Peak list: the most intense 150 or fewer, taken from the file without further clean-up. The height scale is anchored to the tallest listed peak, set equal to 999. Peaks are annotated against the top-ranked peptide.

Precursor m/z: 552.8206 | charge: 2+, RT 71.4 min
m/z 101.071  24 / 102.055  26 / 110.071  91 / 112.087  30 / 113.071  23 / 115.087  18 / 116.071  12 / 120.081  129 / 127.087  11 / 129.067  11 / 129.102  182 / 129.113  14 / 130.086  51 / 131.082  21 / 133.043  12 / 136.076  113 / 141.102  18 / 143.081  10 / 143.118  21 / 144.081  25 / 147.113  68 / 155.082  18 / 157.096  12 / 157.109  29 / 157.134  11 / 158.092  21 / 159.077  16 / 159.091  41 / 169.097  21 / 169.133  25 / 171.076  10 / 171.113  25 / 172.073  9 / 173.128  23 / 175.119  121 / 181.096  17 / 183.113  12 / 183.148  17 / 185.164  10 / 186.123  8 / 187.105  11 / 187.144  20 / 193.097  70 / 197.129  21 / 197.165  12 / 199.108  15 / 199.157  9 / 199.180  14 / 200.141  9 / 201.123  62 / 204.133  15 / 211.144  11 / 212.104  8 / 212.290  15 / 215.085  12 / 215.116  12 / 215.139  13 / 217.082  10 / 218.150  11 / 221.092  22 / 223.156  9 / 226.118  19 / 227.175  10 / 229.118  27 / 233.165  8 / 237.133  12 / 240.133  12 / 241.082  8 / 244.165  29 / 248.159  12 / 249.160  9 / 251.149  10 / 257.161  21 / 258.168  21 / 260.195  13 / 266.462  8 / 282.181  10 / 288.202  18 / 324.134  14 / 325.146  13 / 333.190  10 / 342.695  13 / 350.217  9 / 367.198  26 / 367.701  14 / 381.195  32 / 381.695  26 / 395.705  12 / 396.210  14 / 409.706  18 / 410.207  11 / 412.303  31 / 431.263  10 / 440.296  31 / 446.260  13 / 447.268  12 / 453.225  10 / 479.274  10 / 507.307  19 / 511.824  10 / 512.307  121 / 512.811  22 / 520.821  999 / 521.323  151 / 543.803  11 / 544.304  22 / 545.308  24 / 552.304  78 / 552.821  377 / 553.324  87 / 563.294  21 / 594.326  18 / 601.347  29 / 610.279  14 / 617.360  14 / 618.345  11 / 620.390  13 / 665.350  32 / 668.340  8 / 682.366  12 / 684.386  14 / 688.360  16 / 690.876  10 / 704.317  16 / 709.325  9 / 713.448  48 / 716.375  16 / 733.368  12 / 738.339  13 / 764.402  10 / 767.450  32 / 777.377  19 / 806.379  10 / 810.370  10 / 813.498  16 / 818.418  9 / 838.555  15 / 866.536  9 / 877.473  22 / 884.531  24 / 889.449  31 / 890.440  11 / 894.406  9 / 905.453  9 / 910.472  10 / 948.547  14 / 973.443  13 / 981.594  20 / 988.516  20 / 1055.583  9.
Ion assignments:
* 175.119 = y1 +R
* 665.350 = y5
* 764.402 = y6 +V
* 948.547 = y8 +AL
* 440.296 = b4
* 684.386 = b6 +PM(+15.99)
* 342.695 = b6++
* 157.109 = y1-H2O
* 158.092 = y1-NH3
* 257.161 = y2-NH3
* 601.347 = y5-CH4SO
* 813.498 = y7-CH4SO
* 884.531 = y8-CH4SO
* 620.390 = b6-CH4SO
* 767.450 = b7-CH4SO
* 129.113 = a1
* 412.303 = a4
* 520.821 = p-CH4SO++
* 544.304 = p-NH3++
* 552.821 = p++
* 112.087 = immonium R-NH3
* 120.081 = immonium F
* 521.323 = p-CH4SO++ M+1
* 553.324 = p++ M+1
Peptide: RALVPM(+15.99)FVR
Est. probability: 0.90
PTMs: oxidation on M6
Formula: C50H85N15O11S
Theoretical neutral mass: 1103.6274 Da
Species: Mus musculus
Precursor neutral mass: 1103.627 Da

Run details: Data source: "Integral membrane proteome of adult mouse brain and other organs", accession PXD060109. Sample: Mus musculus. Sample details: genotype: wild type; material: lung; extract: integral membrane fraction (carbonate-extracted); time: adult. Proteins were proteolysed with trypsin.